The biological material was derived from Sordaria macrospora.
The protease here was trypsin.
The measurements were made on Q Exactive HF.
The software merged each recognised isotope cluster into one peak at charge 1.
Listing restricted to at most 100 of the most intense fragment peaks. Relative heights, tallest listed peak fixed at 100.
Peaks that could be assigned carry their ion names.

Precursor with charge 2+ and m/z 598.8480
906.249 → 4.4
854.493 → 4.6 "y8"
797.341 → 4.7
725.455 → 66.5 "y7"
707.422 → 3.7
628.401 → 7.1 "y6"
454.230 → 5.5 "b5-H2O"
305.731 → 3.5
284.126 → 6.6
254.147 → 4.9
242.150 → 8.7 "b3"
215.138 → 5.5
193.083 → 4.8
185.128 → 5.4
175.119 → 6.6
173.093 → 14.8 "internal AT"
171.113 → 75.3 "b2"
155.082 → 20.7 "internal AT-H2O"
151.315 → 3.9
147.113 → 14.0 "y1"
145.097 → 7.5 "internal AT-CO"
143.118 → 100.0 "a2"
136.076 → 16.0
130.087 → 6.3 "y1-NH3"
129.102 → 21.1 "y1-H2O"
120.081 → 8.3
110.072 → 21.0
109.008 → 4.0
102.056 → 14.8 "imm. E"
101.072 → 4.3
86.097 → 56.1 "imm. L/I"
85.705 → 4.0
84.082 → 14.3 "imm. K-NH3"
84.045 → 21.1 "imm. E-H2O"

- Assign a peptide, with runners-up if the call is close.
  AVATEPPATVIK
Probability: 0.99
Alternative assignments: none in contention

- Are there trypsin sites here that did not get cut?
  None were missed.

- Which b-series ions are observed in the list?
  b2 and b3.